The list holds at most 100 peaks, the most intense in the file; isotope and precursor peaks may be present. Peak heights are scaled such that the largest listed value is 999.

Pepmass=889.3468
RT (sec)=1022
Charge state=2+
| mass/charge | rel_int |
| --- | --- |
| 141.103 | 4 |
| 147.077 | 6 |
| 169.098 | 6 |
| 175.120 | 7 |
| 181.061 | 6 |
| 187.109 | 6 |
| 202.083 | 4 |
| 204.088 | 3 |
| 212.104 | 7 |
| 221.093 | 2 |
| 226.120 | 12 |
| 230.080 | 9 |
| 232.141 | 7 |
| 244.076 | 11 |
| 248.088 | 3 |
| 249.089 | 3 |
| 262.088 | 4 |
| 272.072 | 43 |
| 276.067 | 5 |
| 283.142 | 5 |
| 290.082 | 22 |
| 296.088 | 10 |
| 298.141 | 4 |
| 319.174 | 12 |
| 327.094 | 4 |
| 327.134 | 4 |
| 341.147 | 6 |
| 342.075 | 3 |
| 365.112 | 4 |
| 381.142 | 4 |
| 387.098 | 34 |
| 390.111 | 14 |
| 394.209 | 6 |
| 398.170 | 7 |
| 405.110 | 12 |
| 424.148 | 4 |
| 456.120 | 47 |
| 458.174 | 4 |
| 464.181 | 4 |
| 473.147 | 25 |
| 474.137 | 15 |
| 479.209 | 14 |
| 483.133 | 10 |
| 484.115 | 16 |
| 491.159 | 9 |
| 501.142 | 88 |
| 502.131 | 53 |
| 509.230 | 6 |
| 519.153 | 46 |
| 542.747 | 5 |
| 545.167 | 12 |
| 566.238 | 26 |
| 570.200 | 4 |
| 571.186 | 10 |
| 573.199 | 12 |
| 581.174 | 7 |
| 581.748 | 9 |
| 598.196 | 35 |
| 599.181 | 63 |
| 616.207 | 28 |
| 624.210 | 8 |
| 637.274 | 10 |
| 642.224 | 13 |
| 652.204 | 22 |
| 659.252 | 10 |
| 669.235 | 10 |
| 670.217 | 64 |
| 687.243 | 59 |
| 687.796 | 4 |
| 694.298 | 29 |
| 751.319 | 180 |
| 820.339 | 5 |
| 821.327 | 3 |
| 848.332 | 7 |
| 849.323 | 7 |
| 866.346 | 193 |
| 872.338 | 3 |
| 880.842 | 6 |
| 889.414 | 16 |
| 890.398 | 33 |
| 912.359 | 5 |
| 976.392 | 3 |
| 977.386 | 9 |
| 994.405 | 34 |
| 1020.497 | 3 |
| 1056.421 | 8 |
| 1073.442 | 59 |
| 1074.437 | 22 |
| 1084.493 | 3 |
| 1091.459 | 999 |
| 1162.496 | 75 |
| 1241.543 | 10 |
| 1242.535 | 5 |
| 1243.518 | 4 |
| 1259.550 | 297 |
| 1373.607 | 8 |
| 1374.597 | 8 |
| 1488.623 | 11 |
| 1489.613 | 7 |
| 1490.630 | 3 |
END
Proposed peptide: EC[Carbamidomethyl]DNPAPQNGGASC[Trioxidation]PGR [0.35]; or none of these [0.65]
Labelled peaks: y11 = 1091.46, y13 = 1259.55, y9 = 866.35, b4-18 = 501.14, y12 = 1162.50, b6-17 = 670.22, b5-17 = 599.18, y11-18 = 1073.44, b6 = 687.24, b4-17 = 502.13, b4 = 519.15, b2-18 = 272.07, b5-18 = 598.20, b3-18 = 387.10, y10 = 994.41, b5 = 616.21, b2 = 290.08, y11-18 M+1 = 1074.44, int C[Carbamidomethyl]DN = 390.11, b3 = 405.11, int PQ = 226.12, y15 = 1488.62, b6-18 = 669.24, a6 = 659.25, y13-18 = 1241.54, int DN = 230.08, y12(2+) = 581.75, a4 = 491.16, y10-17 = 977.39, y2 = 232.14, int DNPA = 398.17, y1 = 175.12, y9-17 = 849.32, y9-18 = 848.33, y15 M+1 = 1489.61, int NP = 212.10, prec-17(2+) = 880.84, int PA = 169.10, int PAPQ = 394.21, int NPA = 283.14, b8 = 912.36, int C[Carbamidomethyl]D = 276.07, int DN-28 = 202.08, int PA-28 = 141.10, a2 = 262.09, int DNP = 327.13, y10-18 = 976.39

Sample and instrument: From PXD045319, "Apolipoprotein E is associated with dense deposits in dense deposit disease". The sample analysed here came from Homo sapiens. Sample conditions: material: laser-microdissected glomeruli (FFPE kidney biopsy); clinical group: dense deposit disease. Cleaved with trypsin.